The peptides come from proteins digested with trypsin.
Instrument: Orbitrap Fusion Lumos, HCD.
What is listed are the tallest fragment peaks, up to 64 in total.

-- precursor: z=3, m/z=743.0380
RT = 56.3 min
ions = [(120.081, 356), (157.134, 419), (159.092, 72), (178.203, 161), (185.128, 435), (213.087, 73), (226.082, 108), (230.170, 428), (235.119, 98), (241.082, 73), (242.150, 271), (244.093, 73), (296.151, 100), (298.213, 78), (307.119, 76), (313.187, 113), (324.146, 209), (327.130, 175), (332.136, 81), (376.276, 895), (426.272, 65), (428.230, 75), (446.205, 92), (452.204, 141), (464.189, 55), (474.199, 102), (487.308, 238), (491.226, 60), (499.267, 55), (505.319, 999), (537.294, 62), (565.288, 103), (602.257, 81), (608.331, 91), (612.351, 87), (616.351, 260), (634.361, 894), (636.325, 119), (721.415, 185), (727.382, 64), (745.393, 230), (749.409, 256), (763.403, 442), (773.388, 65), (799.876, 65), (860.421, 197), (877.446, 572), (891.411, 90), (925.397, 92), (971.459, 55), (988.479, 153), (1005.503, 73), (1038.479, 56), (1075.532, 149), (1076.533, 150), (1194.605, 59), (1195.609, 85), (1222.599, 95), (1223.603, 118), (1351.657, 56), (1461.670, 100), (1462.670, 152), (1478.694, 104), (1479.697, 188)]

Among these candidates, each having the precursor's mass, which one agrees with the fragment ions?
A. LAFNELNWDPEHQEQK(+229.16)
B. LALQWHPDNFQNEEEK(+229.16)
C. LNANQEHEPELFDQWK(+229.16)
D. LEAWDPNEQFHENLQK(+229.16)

Option B: LALQWHPDNFQNEEEK(+229.16). The b and y ion matches total 3 for A, 14 for B, 1 for C and 1 for D.

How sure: high, 99%
Annotation:
Imm-F: 120.08
a2: 157.13
Imm-W: 159.09
b2: 185.13
PD internal: 213.09
NE-H2O internal: 226.08
tag ion: 230.17
HP internal: 235.12
LQ internal: 242.15
NE internal: 244.09
WH-CO internal: 296.15
b3: 298.21
ALQ internal: 313.19
WH internal: 324.15
PDN internal: 327.13
y1: 376.28
b4: 426.27
LQW internal: 428.23
QWH internal: 452.20
HPDN internal: 464.19
PDNF internal: 474.20
y2-H2O: 487.31
ALQW internal: 499.27
y2: 505.32
LQWH internal: 565.29
PDNFQ internal: 602.26
b5: 612.35
y3-H2O: 616.35
y3: 634.36
a6: 721.42
y4-H2O: 745.39
b6: 749.41
y4: 763.40
y5-NH3: 860.42
y5: 877.45
y6-NH3: 988.48
y6: 1005.50
b9: 1075.53
b9 M+1: 1076.53
a10: 1194.61
a10 M+1: 1195.61
b10: 1222.60
b10 M+1: 1223.60
y10-NH3: 1461.67
y10-NH3 M+1: 1462.67
y10: 1478.69